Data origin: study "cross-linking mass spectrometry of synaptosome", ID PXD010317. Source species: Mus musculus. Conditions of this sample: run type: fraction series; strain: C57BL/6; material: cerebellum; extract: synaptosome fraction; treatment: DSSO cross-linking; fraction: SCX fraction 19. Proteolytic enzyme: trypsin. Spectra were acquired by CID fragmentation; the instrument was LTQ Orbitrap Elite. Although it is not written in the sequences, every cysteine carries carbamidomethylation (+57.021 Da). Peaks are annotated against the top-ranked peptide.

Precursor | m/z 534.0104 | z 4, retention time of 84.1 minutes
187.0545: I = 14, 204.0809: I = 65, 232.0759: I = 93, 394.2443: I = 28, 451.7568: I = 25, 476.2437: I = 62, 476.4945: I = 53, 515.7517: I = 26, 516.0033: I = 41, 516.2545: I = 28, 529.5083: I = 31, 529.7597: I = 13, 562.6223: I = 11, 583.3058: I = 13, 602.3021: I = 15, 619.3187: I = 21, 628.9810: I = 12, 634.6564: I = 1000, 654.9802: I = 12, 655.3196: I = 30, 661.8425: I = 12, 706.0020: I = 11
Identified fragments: 204.08 = a2, 232.08 = b2, 394.24 = y6^2+, 451.76 = y7^2+, 476.24 = y17^4+, 476.49 = y17^4+ M+1, 529.51 = parent-H2O^4+, 529.76 = parent-NH3^4+, 583.31 = y15^3+, 602.30 = y16^3+, 634.66 = y17^3+, 661.84 = y11^2+
Candidate sequences:
1. CAPGPRGDSAFDDETLRLR (prob. 90%)
Mods: only the fixed ones; Elemental formula: C88H141N29O31S; Error: +2.6 ppm; Bond coverage: 6 of 18; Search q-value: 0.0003; Organism: Mus musculus; Neutral mass: 2132.012 Da; Stretches of unproven order: C1-A2, P5-D8, S9-D12, E14-R19